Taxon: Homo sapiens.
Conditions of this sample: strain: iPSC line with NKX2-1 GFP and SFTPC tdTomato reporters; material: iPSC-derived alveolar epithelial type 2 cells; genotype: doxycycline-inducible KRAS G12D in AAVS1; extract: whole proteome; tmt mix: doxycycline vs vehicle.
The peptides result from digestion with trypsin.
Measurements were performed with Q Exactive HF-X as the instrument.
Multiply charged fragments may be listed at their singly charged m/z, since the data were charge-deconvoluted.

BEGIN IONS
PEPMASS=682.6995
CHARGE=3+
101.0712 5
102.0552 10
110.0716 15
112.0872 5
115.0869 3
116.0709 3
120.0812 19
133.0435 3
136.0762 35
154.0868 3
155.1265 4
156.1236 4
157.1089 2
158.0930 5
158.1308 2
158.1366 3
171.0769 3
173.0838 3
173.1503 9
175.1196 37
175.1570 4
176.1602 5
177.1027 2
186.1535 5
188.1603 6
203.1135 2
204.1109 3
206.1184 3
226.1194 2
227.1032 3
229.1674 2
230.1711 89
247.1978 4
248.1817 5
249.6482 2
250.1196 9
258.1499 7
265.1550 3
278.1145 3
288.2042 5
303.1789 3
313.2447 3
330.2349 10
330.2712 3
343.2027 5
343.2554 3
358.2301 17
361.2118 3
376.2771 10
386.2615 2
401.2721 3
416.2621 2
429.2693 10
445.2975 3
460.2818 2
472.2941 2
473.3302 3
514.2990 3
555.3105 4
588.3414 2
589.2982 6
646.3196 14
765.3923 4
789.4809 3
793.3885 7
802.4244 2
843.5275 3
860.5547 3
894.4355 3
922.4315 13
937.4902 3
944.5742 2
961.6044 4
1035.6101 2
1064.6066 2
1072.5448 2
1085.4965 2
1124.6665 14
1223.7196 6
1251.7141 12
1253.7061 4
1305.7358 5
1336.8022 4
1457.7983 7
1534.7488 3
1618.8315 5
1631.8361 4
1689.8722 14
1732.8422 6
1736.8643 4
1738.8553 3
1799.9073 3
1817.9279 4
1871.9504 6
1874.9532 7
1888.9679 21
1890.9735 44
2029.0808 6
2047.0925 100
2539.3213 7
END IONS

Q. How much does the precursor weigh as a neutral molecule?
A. Multiplying (m/z − 1.00728) by 3 gives a neutral mass of 2045.077 Da.

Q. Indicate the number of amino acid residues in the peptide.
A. Residue count: 13.

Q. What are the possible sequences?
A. (tmt)-QAC(cam)GFEYTSK(tmt)LQR
How sure: 99%
Lower-ranked matches: none found

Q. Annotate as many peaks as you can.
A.
- 101.07: Imm-Q
- 102.06: Imm-E
- 112.09: Imm-R-NH3
- 120.08: Imm-F
- 133.04: Imm-C(cam)
- 136.08: Imm-Y
- 157.11: y1-H2O
- 158.09: y1-NH3
- 175.12: y1
- 230.17: tag ion
- 303.18: y2
- 330.23: a1
- 358.23: b1
- 401.27: a2
- 416.26: y3
- 429.27: b2
- 589.30: b3
- 646.32: b4
- 765.39: a5
- 793.39: b5
- 843.53: y5-NH3
- 860.55: y5
- 894.44: a6
- 922.43: b6
- 944.57: y6-NH3
- 961.60: y6
- 1085.50: b7
- 1124.67: y7
- 1253.71: y8
- 1457.80: y10

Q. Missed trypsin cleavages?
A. 1 (after K10).